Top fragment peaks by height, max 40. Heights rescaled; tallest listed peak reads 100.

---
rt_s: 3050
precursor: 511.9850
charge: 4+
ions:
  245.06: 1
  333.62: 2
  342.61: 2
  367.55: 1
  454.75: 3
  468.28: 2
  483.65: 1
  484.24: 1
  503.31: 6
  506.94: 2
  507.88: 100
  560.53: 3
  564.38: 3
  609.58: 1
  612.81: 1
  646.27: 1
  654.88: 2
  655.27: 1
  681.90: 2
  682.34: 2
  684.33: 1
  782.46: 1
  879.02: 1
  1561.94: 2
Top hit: GTVHLHHDMVYASETYGK
Assignment confidence: probable
Modifications: none | Formula: C90H133N25O28S | Theoretical neutral mass: 2043.9473 Da | Intensity explained: 79% | Bonds covered: 5 of 17 | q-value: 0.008 | Protein: Benzoate-CoA ligase (bclA, A0A975BKL5) | Residues: 187-204 | Protein's organism: Desulfonema magnum | Order taken from the database: G1-H7, D8-V10, Y11-A12, S13-E14, Y16-K18
Ion assignments: 454.75 [b12^3]; 468.28 [y4]; 507.88 [prec-H2O^4]; 560.53 [b15^3]; 564.38 [b10^2]; 684.33 [y6]; 782.46 [b7]

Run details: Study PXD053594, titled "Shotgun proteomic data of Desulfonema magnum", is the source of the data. Organism: Desulfonema magnum str. Montpellier. The sample: material: cells; medium: benzoate; extract: whole-cell lysate, in-solution tryptic digest (shotgun). Protease for the digest: trypsin. The instrument used was Bruker Daltonics amaZon series. Low-resolution MS/MS; allow 0.5 m/z on fragment masses.